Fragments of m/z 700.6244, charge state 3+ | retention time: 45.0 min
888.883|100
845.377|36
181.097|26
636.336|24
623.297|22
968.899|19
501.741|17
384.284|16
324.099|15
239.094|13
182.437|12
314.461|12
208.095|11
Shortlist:
1) YC[+57.0215]SGEEEAGGESPAESRER	60%
Measured neutral mass: 2098.851 Da
Fragment assignments: 324.099 b(2), 623.297 y(12)²⁺, 845.377 y(16)²⁺, 888.883 y(17)²⁺, 968.899 y(18)²⁺

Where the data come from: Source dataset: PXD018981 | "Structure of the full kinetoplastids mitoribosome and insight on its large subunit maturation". Species in the dataset: Leishmania tarentolae and Trypanosoma cruzi cruzi. The proteins had been digested by trypsin. Spectra from Q Exactive.